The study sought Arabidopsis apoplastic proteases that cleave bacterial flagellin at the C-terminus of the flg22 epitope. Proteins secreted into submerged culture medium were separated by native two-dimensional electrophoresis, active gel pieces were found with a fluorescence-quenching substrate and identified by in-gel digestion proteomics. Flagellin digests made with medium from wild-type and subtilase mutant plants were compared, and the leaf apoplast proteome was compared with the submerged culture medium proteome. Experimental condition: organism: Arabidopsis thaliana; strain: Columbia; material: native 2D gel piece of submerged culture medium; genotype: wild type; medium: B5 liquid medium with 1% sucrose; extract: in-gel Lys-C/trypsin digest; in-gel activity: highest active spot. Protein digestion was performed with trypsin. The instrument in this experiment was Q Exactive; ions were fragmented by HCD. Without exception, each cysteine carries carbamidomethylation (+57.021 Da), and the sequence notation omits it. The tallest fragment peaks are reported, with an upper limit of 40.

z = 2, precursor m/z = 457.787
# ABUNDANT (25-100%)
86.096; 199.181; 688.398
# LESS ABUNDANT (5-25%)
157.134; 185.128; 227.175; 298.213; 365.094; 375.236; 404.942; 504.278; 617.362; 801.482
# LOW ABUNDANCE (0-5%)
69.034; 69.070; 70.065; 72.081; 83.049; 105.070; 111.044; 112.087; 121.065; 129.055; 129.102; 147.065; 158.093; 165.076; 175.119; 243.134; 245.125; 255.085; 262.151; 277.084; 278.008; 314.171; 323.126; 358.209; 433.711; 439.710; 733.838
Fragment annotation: 175.119 (y1 +R), 262.151 (y2 +S), 375.236 (y3 +L), 504.278 (y4 +E), 617.362 (y5 +L), 688.398 (y6 +A), 801.482 (y7 +L), 227.175 (b2 +IL), 298.213 (b3 +A), 158.093 (y1-NH3), 245.125 (y2-NH3), 358.209 (y3-NH3), 199.181 (a2), 157.134 (LA-CO internal), 185.128 (LA internal), 243.134 (LE internal), 314.171 (ALE internal), 86.096 (imm(L/I)), 112.087 (imm(R-NH3))
Putative peptide: ILALELSR (probable) or ILALEISR (outside chance)
The sequence fits with Ile and with Leu.
Modified residues: none
Molecular formula: C41H75N11O12
Calculated monoisotopic mass: 913.5597 Da
Cleavages seen: 7 of 7
Measured neutral mass: 913.559 Da